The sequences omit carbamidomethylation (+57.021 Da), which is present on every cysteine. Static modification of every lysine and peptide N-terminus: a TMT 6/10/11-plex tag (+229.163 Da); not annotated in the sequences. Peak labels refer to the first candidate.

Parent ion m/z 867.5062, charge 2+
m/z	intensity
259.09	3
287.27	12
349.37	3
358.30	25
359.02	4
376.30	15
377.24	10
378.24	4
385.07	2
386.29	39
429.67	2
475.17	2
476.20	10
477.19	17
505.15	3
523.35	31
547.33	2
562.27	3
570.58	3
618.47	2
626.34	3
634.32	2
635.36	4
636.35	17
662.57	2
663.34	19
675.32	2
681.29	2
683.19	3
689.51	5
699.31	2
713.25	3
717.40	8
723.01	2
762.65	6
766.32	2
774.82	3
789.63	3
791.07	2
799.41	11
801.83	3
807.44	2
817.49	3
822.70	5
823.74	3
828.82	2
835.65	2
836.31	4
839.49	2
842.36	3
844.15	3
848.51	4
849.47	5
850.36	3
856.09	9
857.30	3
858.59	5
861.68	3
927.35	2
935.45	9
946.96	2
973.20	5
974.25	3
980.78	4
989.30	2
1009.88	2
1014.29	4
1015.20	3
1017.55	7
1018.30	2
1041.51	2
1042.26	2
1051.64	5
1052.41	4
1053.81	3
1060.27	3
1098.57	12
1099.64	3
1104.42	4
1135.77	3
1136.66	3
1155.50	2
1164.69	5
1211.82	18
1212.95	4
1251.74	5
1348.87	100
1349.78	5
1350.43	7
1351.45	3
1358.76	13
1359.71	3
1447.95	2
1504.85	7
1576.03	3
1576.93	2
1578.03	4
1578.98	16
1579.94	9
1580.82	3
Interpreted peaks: 376.30 [y1]; 523.35 [y2]; 636.35 [y3]; 799.41 [y4]; 1017.55 [y6]; 1164.69 [y7]; 1251.74 [y8]; 1348.87 [y9]; 1447.95 [y10]; 287.27 [b1]; 386.29 [b2]; 717.40 [b5]; 935.45 [b7]; 1098.57 [b8]; 1211.82 [b9]; 1358.76 [b10]; 618.47 [y3-H2O]; 699.31 [b5-H2O]; 259.09 [a1]; 358.30 [a2 or y1-H2O]; 1099.64 [b8 M+1]; 1212.95 [b9 M+1]; 1349.78 [y9 M+1]; 1359.71 [b10 M+1]
Likeliest peptide: GVPSFFAYIFK
Assignment confidence: 0.99
Molecular formula: C82[13C]8H130N14[15N]2O18; Calculated monoisotopic mass: 1732.9958 Da; Backbone bonds with an ion: 9 of 10; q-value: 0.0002; Species: Paratrimastix pyriformis; Observed mass: 1732.998 Da

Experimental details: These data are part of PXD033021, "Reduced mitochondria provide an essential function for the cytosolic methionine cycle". The origin of the sample is Paratrimastix pyriformis. Sample details: material: cells; tmt channels: differential centrifugation subcellular fractions (LOPIT). Peptides were generated by digestion with trypsin. Tandem mass spectra were obtained on Orbitrap Fusion by means of CID fragmentation. Fragment tolerance: 0.5 m/z.